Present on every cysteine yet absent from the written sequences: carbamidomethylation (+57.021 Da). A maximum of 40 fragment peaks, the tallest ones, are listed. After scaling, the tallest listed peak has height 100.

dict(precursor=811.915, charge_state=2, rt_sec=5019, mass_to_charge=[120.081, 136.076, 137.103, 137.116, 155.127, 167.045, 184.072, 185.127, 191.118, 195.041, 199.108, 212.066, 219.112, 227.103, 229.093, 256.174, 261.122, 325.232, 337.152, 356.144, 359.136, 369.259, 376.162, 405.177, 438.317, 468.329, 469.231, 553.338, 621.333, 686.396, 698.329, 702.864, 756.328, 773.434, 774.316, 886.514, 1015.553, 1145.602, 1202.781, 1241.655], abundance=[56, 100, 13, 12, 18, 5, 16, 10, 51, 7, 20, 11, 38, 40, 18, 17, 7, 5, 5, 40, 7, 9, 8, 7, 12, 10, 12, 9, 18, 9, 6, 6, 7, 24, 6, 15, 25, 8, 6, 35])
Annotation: 155.13: y1; 256.17: y2; 369.26: y3; 468.33: y4; 686.40: y6; 773.43: y7; 886.51: y8; 1015.55: y9; 1241.66: y11; 621.33: y11^2; 702.86: y12^2; 219.11: b2; 137.12: y1-H2O; 191.12: a2; 199.11: internal PE-CO; 227.10: internal PE; 261.12: internal YP; 356.14: internal PEE; 405.18: internal SSMV; 469.23: internal PEEI; 120.08: imm. F; 136.08: imm. Y
Best match: AFYPEEISSMVLTK[Label:13C(6)15N(2)]
Conf.: confident, 99%
PTMs: a heavy SILAC label on K14; Formula: C68[13C]6H115N13[15N]2O23S; Theoretical neutral mass: 1621.8153 Da; Bonds covered: 10 of 13; Order not shown by the fragments: A1-F2, P4-E5, S9-M10

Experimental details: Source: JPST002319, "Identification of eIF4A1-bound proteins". Sample: Homo sapiens. Recorded for this sample: strain: HEK293; material: cells; extract: streptavidin pulldown; silac mix: light naive cells vs heavy SBP-tagged eIF4A1-expressing cells. The digestion used trypsin. Run on Q Exactive.